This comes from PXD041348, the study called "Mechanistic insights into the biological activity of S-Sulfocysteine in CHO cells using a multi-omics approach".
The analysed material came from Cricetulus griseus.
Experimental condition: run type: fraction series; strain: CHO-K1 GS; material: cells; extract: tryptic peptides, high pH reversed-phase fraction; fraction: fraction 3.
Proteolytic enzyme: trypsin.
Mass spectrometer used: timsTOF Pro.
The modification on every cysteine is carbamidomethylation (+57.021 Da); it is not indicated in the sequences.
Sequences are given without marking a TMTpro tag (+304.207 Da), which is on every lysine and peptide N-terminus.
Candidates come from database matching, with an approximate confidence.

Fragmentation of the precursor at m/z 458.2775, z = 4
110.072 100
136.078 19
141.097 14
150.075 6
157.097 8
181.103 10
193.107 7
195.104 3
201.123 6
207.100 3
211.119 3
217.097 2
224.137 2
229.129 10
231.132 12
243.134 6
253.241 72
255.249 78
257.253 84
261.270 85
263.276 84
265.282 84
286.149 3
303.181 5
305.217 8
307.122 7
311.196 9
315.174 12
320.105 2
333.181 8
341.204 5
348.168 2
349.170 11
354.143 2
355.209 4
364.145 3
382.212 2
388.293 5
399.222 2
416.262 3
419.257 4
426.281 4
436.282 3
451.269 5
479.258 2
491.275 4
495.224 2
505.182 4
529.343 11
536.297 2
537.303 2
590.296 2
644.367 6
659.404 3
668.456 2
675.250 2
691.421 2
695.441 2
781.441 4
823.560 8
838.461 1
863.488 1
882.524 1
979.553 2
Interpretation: NKPTHDILQR (99%)
Bond coverage: 7 of 9; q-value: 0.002; Measured neutral mass: 1829.081 Da; Order taken from the database: P3-T4, Q9-R10
Peak annotations:
imm. H 110.07
y2-NH3+ 286.15
y2+ 303.18
y6-H2O++ 382.21
y3+ 416.26
b1+ 419.26
b2++ 426.28
y4+ 529.34
y5+ 644.37
y6+ 781.44
a2+ 823.56